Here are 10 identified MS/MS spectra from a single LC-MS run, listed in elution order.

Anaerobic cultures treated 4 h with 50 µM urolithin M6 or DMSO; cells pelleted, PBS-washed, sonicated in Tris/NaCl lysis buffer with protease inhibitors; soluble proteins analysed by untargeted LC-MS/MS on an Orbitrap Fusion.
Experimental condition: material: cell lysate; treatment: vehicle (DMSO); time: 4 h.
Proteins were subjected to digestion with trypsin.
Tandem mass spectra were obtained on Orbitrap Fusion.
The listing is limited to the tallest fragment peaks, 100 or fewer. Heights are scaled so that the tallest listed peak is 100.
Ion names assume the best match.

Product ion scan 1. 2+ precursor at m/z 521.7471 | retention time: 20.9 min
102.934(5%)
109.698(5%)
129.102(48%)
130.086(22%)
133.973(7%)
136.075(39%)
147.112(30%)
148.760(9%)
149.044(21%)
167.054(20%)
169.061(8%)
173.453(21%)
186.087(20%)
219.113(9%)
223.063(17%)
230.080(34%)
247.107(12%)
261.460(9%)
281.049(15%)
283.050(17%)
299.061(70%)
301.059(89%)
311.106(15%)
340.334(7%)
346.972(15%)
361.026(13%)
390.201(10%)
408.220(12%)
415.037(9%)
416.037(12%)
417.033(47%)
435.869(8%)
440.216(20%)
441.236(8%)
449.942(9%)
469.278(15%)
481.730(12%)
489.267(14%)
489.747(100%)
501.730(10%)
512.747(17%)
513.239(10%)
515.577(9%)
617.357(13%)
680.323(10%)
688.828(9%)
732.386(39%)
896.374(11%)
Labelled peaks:
y1-H2O+ 129.102
y1-NH3+ 130.086
imm Y 136.075
y1+ 147.112
b2-CH4SO+ 247.107
b2+ 311.106
y3+ 390.201
y7++ 440.216
y4+ 489.267
prec-CH4SO++ 489.747
prec-H2O++ 512.747
prec-NH3++ 513.239
y5+ 617.357
y6+ 732.386
b7+ 896.374
Leading candidate: YM(ox)DKVNEK (confidence 0.99)
Formula: C44H71N11O16S; Precursor error: -0.4 ppm; Matched intensity: 41%; Protein match: Pyruvate flavodoxin/ferredoxin oxidoreductase, thiamine diP-binding domain protein (CLOSTASPAR_03271, C0D1Y2)

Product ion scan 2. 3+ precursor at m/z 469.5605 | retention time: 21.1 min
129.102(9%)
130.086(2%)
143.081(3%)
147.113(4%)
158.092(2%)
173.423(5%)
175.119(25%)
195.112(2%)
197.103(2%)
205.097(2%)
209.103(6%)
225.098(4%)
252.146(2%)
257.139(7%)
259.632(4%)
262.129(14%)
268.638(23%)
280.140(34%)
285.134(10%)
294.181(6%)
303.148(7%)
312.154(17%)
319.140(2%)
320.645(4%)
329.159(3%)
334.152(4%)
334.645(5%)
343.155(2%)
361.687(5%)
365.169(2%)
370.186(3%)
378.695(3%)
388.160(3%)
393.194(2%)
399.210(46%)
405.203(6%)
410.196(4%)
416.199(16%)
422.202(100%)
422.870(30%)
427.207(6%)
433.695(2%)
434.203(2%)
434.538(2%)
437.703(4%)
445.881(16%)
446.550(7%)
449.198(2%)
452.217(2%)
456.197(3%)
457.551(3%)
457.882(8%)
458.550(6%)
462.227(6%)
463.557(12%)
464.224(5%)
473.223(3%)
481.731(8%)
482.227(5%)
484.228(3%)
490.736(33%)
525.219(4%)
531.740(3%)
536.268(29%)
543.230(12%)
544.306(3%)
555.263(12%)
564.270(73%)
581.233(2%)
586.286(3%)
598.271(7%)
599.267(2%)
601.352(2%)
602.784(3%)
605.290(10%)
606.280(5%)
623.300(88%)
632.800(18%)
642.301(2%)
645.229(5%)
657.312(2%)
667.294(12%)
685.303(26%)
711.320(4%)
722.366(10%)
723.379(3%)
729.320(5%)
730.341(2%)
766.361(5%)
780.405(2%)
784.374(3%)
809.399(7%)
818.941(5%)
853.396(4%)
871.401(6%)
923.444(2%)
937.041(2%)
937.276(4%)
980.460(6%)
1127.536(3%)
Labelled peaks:
b2+ 143.081
y1-NH3+ 158.092
y1+ 175.119
internal-SH-CO 197.103
internal-FG 205.097
internal-AH 209.103
internal-SH 225.098
a3+ 252.146
internal-HF-CO 257.139
y4-H2O++ 259.632
b3-H2O+ 262.129
y4++ 268.638
b3+ 280.140
internal-HF 285.134
y5-H2O++ 303.148
y5++ 312.154
internal-FGN 319.140
b7-H2O++ 334.152
b7-NH3++ 334.645
b7++ 343.155
y6++ 361.687
y3+ 399.210
y7++ 405.203
y11+++ 422.202
b4+ 427.207
y12+++ 445.881
internal-HFGN 456.197
y8++ 462.227
prec-H2O+++ 463.557
y9-H2O++ 481.731
y9-NH3++ 482.227
b5+ 484.228
y9++ 490.736
y4+ 536.268
y10-H2O++ 555.263
y10++ 564.270
b6+ 598.271
y5-H2O+ 605.290
y5+ 623.300
y11++ 632.800
a7+ 657.312
b7-H2O+ 667.294
b7+ 685.303
y6+ 722.366
b8-H2O+ 766.361
b8+ 784.374
y7+ 809.399
b9-H2O+ 853.396
b9+ 871.401
y8+ 923.444
y9+ 980.460
y10+ 1127.536
Leading candidate: AAHFGNSVSHSHR (confidence 0.99)
Formula: C59H87N23O18; Precursor error: -0.2 ppm; Matched intensity: 77%; Protein match: Large ribosomal subunit protein bL28 (rpmB, C0D0L9)

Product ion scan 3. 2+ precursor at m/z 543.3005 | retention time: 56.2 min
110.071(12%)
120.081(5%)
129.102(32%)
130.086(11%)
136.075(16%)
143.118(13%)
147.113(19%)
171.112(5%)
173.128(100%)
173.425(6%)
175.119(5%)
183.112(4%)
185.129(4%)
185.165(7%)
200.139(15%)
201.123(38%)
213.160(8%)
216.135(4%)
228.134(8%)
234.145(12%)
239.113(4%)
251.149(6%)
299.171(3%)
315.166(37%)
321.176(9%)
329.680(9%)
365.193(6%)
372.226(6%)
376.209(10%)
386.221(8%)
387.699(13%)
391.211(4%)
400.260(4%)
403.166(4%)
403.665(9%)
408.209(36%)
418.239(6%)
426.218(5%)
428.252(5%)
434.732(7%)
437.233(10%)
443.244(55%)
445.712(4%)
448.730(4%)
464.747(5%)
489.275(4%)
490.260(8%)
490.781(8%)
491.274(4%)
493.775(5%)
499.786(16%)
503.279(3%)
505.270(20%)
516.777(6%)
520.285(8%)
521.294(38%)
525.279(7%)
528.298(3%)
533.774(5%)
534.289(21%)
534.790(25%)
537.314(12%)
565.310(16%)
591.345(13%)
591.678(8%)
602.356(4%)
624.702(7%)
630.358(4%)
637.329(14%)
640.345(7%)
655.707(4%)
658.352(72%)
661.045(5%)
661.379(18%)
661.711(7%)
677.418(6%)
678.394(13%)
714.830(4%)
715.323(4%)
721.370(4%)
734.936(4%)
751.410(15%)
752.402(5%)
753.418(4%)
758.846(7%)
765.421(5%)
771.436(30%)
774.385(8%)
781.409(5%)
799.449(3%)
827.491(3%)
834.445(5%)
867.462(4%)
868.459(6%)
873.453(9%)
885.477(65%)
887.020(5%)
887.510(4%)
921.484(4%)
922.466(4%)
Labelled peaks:
imm H 110.071
y1-H2O+ 129.102
y1-NH3+ 130.086
y1+ 147.113
a2+ 173.128
b2-H2O+ 183.112
internal-LN-CO 200.139
b2+ 201.123
y2-H2O+ 216.135
internal-LN 228.134
y2+ 234.145
internal-LH 251.149
b3+ 315.166
y3+ 321.176
y6++ 329.680
internal-NLH 365.193
y7++ 386.221
y4+ 408.209
b4+ 428.252
y8-NH3++ 434.732
y8++ 443.244
y9-H2O++ 490.781
y9-NH3++ 491.274
y9++ 499.786
y5-H2O+ 503.279
y5+ 521.294
prec-NH3++ 534.790
a5+ 537.314
b5+ 565.310
y6-H2O+ 640.345
y6+ 658.352
b6+ 678.394
b7+ 765.421
y7+ 771.436
b8-H2O+ 834.445
y8-H2O+ 867.462
y8-NH3+ 868.459
y8+ 885.477
b9-H2O+ 921.484
b9-NH3+ 922.466
Leading candidate: SLNLHLSSSK (confidence 0.99)
Formula: C46H80N14O16; Precursor error: -1.1 ppm; Matched intensity: 65%

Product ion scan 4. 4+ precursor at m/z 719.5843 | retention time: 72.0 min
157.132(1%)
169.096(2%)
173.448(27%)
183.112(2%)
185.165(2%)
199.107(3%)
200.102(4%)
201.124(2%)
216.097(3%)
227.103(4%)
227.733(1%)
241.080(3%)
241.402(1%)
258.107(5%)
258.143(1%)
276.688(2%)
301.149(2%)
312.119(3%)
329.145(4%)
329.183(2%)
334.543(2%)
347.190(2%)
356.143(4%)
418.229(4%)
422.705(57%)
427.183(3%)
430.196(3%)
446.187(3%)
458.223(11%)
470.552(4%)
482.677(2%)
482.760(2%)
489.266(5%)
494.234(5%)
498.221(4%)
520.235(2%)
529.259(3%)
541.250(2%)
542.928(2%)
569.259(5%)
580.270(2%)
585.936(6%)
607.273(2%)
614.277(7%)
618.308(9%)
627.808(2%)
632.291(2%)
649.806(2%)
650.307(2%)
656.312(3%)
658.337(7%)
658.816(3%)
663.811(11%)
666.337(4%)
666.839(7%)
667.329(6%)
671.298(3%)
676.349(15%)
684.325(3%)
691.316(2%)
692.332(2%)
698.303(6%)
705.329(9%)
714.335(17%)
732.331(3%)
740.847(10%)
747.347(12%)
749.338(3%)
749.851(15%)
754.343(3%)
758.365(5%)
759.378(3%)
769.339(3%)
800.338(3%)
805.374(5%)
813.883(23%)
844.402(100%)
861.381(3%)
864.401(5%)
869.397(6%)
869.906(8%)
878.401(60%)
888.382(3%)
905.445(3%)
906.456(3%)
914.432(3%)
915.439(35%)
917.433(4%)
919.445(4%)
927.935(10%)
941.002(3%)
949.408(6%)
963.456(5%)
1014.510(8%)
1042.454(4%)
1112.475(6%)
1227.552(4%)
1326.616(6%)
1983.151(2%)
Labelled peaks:
b2-H2O+ 241.080
y2-H2O+ 258.143
internal-TAQ 301.149
internal-AQE 329.145
y3-H2O+ 329.183
y3+ 347.190
internal-PEE 356.143
y4+ 418.229
y8++ 422.705
internal-APEE 427.183
internal-TAQE 430.196
y9++ 458.223
y5+ 489.266
internal-PEEAA 498.221
internal-PEEAAA 569.259
y6+ 618.308
y7+ 747.347
y8+ 844.402
y9+ 915.439
y10+ 1014.510
Leading candidate: (ac)-SEEM(ox)NKELEGQVTAQEVAPEEAAAEK (confidence 0.90)
Formula: C118H191N31O50S; Precursor error: +0.1 ppm; Matched intensity: 39%; Protein match: S1 RNA-binding domain-containing protein (ABID13_001865, A0A3E2VE16)

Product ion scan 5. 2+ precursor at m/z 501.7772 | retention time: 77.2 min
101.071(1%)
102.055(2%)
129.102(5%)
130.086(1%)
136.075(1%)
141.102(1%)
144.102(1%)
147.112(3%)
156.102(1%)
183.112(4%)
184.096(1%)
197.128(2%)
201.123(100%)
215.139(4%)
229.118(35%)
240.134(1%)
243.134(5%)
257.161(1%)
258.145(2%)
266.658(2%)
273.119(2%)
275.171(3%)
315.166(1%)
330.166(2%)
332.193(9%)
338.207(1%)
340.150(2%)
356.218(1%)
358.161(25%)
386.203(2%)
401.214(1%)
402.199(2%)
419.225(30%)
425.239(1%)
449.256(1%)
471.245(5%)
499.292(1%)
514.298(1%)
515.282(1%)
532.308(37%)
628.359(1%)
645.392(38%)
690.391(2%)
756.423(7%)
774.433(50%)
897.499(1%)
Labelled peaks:
imm Q 101.071
imm E 102.055
y1-H2O+ 129.102
y1-NH3+ 130.086
y1+ 147.112
a2+ 201.123
internal-LE-CO 215.139
b2+ 229.118
internal-LE 243.134
y2-H2O+ 257.161
y2-NH3+ 258.145
y5++ 266.658
internal-SGQ 273.119
y2+ 275.171
y3-NH3+ 315.166
a3+ 330.166
y3+ 332.193
internal-LEI-H2O 338.207
b3-H2O+ 340.150
internal-LEI 356.218
b3+ 358.161
internal-ISGQ 386.203
y4-H2O+ 401.214
y4-NH3+ 402.199
y4+ 419.225
b4+ 471.245
y5-H2O+ 514.298
y5-NH3+ 515.282
y5+ 532.308
y6-NH3+ 628.359
y6+ 645.392
y7-H2O+ 756.423
y7+ 774.433
Leading candidate: DLEIISGQK (confidence 0.99)
Formula: C43H75N11O16; Precursor error: +0.5 ppm; Matched intensity: 95%; Protein match: Large ribosomal subunit protein uL5 (rplE, A0A3E2V9M2)

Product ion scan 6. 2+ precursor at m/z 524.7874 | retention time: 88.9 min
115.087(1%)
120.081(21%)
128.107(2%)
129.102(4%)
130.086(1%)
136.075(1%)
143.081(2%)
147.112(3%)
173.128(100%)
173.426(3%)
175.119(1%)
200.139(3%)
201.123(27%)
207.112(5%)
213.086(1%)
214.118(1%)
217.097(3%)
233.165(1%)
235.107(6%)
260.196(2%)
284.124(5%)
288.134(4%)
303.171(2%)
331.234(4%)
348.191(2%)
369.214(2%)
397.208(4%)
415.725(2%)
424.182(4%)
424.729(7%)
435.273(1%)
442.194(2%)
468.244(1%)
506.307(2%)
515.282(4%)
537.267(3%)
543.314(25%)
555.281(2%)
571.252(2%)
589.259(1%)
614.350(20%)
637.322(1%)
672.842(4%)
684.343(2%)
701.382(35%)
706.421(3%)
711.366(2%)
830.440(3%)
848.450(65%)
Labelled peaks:
imm F 120.081
y1-H2O+ 129.102
y1-NH3+ 130.086
y1+ 147.112
a2+ 173.128
b2+ 201.123
internal-FS-CO 207.112
internal-PD 213.086
internal-FS-H2O 217.097
internal-FS 235.107
y2+ 260.196
internal-APD 284.124
y3+ 331.234
b3+ 348.191
internal-PDAI 397.208
y8-H2O++ 415.725
y8++ 424.729
y5+ 543.314
y6+ 614.350
y7+ 701.382
y8-H2O+ 830.440
y8+ 848.450
Leading candidate: SIFSAPDAIK (confidence 0.99)
Formula: C48H77N11O15; Precursor error: +0.2 ppm; Matched intensity: 86%

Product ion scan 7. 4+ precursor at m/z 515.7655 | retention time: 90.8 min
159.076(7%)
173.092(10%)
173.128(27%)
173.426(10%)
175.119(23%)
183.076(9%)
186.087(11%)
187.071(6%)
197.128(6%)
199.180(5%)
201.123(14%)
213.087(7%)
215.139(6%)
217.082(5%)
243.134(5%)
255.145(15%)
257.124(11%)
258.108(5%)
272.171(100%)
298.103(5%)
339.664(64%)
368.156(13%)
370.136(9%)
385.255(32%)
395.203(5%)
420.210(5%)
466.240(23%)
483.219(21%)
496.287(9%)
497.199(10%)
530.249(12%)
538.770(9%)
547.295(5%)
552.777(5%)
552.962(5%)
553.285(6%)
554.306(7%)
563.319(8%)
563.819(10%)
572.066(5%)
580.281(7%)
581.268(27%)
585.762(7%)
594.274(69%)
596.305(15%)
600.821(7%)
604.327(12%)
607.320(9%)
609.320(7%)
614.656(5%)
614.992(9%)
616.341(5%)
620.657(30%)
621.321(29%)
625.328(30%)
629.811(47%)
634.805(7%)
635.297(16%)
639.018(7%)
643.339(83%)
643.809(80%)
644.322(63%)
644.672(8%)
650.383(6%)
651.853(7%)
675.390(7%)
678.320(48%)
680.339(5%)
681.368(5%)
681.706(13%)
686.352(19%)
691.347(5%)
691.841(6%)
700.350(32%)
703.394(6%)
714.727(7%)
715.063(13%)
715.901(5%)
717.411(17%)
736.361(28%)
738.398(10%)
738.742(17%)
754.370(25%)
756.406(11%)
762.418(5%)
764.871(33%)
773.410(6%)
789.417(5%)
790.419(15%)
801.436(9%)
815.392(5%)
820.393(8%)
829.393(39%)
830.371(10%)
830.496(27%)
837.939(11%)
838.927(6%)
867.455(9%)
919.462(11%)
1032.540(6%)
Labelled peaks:
a2+ 173.092
y1+ 175.119
b2-H2O+ 183.076
internal-GQ 186.087
internal-LE-CO 215.139
internal-LE 243.134
y2-NH3+ 255.145
internal-AGQ 257.124
b3+ 258.108
y2+ 272.171
b4-H2O+ 368.156
y3+ 385.255
y4-H2O+ 496.287
b5-H2O+ 497.199
b9-H2O++ 530.249
internal-YRQV 547.295
b10-H2O++ 594.274
y15+++ 620.657
y5-H2O+ 625.328
y5+ 643.339
b11-H2O++ 643.809
b12-H2O++ 700.350
y11++ 715.901
b13-H2O++ 764.871
b14-H2O++ 829.393
y13++ 837.939
Leading candidate: EAGQEDKYRQVLEEIPR (confidence 0.99)
Formula: C88H142N26O31; Precursor error: -0.3 ppm; Matched intensity: 42%; Protein match: Conserved carboxylase domain protein (CLOSTASPAR_05435, C0D837)

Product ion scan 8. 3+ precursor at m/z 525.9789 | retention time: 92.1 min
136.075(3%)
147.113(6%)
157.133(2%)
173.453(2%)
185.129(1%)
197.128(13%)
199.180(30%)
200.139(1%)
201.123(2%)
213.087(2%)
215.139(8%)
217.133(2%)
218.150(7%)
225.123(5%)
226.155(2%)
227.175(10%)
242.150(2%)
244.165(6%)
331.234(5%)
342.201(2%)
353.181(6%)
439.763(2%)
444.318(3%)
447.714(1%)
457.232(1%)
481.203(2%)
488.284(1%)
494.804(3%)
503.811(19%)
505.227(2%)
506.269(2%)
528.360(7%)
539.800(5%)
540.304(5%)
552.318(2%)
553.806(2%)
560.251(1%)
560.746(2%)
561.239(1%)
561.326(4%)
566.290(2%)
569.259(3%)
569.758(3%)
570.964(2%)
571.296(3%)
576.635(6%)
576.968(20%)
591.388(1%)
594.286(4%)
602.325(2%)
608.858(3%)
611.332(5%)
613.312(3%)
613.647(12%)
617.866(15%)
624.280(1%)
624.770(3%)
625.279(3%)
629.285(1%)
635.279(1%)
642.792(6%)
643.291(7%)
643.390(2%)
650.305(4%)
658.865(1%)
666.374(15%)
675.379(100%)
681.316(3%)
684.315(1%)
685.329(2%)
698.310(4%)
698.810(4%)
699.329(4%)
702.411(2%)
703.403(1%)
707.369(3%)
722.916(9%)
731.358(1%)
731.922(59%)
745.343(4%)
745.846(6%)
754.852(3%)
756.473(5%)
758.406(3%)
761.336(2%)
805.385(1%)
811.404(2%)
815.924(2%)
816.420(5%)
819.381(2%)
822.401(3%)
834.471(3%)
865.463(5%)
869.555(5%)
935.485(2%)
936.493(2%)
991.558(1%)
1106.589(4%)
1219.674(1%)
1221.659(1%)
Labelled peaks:
y1+ 147.113
a2+ 199.180
y2-H2O+ 226.155
b2+ 227.175
y2+ 244.165
b3+ 342.201
internal-LDLD 457.232
internal-DLDH 481.203
y12+++ 488.284
y8-H2O++ 494.804
y8++ 503.811
y4+ 528.360
y9-H2O++ 552.318
y9++ 561.326
y10-H2O++ 608.858
y10++ 617.866
y5+ 643.390
y11-H2O++ 666.374
y11++ 675.379
b6+ 707.369
y12-H2O++ 722.916
y12++ 731.922
y6+ 756.473
y7+ 869.555
Leading candidate: ILDLDHLLDRKPK (confidence 0.99)
Formula: C71H122N20O20; Precursor error: +0.3 ppm; Matched intensity: 55%; Protein match: ABC transporter, ATP-binding protein (CLOSTASPAR_02609, C0D028)
Another precursor seems to contribute: EIQPDGSRHPFDQFIIAK/4 at m/z 525.27, with y2+ 218.150, y3+ 331.234, y4+ 444.318, y5+ 591.388, y7+ 834.471

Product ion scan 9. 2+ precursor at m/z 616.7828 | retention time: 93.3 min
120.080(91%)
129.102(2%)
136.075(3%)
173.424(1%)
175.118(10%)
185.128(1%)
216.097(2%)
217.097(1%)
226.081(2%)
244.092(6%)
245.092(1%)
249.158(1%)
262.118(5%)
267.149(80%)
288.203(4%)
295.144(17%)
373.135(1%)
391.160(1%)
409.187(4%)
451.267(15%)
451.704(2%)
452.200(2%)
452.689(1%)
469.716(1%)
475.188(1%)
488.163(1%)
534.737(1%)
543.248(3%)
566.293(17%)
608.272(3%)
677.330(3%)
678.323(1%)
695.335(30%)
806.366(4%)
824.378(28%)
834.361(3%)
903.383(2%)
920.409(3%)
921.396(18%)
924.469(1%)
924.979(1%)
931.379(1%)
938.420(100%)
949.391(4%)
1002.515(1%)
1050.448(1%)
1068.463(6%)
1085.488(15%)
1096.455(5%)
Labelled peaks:
imm F 120.080
imm Y 136.075
y1+ 175.118
internal-NE-CO 216.097
internal-NE-H2O 226.081
internal-NE 244.092
internal-FN 262.118
a2+ 267.149
y2+ 288.203
b2+ 295.144
internal-NEE 373.135
internal-FNE 391.160
b3+ 409.187
y3+ 451.267
y7++ 469.716
internal-NEED 488.163
y8-NH3++ 534.737
y8++ 543.248
y4+ 566.293
prec-NH3++ 608.272
y5-H2O+ 677.330
y5+ 695.335
y6-H2O+ 806.366
y6+ 824.378
y7-H2O+ 920.409
y7-NH3+ 921.396
y7+ 938.420
y8-NH3+ 1068.463
y8+ 1085.488
Leading candidate: FFNEEDYIR (confidence 0.99)
Formula: C57H77N13O18; Precursor error: +0.1 ppm; Matched intensity: 93%

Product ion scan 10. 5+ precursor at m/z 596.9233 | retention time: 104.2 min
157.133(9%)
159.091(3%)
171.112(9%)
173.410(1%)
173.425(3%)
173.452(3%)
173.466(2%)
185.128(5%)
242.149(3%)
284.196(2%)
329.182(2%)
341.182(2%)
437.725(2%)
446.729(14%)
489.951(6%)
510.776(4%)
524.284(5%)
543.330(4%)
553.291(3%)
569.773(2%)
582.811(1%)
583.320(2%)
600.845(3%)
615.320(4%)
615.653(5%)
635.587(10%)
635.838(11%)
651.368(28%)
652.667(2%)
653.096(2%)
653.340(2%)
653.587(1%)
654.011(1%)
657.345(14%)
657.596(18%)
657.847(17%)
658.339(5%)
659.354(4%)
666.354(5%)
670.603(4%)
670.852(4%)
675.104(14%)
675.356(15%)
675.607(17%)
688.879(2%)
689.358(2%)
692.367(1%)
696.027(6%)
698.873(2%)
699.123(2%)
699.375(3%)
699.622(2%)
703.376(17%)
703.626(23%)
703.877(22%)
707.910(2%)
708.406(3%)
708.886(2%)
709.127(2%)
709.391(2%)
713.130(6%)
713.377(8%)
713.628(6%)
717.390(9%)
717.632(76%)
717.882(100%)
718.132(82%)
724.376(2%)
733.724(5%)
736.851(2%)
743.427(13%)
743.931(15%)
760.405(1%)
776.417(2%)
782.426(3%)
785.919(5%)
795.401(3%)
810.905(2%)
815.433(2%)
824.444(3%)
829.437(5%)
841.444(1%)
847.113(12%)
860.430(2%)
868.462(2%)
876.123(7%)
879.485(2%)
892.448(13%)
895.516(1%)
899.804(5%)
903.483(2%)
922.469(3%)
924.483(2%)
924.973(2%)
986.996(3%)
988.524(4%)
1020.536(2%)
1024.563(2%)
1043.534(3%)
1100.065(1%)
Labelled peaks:
imm W 159.091
b2+ 171.112
b3+ 284.196
y7-H2O++ 437.725
y7++ 446.729
y8++ 510.776
y13+++ 524.284
y14+++ 553.291
y15+++ 615.320
y15+++ isotope 615.653
y16+++ 658.339
y5+ 666.354
y11++ 688.879
y17+++ 696.027
y12-NH3++ 708.886
y12-NH3++ isotope 709.391
y12++ 717.390
y18+++ 733.724
y19+++ 776.417
y13++ 785.919
y6+ 795.401
y14++ 829.437
y21+++ 847.113
y22+++ 876.123
y7+ 892.448
b9+ 895.516
y23+++ 899.804
y15++ 922.469
y16++ 986.996
y8+ 1020.536
y17++ 1043.534
y18++ 1100.065
Leading candidate: IGLASPDKILEWSHGEVKKPETINYR (confidence 0.99)
Formula: C135H214N36O40; Precursor error: -0.6 ppm; Matched intensity: 19%